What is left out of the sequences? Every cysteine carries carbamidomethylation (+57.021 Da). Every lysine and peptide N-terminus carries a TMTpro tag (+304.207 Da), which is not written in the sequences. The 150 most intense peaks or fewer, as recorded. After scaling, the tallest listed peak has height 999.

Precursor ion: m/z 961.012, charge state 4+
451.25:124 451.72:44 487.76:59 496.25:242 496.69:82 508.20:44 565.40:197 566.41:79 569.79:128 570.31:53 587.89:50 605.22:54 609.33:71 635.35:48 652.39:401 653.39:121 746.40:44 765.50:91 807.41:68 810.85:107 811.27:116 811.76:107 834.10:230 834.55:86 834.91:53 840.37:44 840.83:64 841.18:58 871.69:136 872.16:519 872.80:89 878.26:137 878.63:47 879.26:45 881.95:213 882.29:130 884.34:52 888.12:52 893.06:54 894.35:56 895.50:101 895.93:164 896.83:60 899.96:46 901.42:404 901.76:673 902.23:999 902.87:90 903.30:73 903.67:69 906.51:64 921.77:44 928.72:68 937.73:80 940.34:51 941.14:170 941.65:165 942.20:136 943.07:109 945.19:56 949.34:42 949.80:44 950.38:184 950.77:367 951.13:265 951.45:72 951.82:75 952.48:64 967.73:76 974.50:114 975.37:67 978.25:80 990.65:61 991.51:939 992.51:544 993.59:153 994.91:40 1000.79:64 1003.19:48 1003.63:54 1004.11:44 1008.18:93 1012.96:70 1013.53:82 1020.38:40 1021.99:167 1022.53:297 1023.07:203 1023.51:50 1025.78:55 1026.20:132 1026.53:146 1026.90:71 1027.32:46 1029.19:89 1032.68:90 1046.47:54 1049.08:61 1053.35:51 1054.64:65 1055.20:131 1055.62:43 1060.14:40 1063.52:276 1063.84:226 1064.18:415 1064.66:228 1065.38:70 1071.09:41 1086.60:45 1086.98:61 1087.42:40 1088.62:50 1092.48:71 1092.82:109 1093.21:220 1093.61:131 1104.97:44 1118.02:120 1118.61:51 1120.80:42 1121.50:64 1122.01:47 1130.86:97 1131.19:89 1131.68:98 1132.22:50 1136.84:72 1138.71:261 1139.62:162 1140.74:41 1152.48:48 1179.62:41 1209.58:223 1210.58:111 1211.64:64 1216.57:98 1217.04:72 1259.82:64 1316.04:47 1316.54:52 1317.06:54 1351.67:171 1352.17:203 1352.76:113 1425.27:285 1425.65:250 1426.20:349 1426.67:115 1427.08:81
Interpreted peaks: 451.25 y1, 565.40 y2, 652.39 y3, 765.50 y4, 991.51 y6, 1138.71 y7, 1209.58 y8, 1021.99 b14++, 901.76 b20+++, 1425.27 b21++, 950.77 b21+++, 974.50 y6-NH3, 1351.67 b8 or b20++, 653.39 y3 13C, 975.37 y6-NH3 13C, 992.51 y6 13C, 1139.62 y7 13C, 1210.58 y8 13C
Top candidate: FNVLHWHIVDDQSFPYQSIAFPELSNK with an M+1 precursor
Estimated probability: 0.75
Other possibilities: FNVLHWHIVDDQSFPYQ(deam)SIAFPELSNK 0.05; FNVLHWHIVDDQ(deam)SFPYQSIAFPELSNK 0.05

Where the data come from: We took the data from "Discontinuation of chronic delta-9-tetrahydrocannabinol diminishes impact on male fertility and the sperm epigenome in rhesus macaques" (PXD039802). Sample source (organism): Macaca mulatta. Conditions of this sample: run type: fraction series; material: seminal fluid; mixed conditions: pre-THC, moderate THC, heavy THC and post-discontinuation samples plus pooled reference. The protease used was trypsin. Recorded on Orbitrap Fusion. Fragment m/z values are accurate only to about 0.5.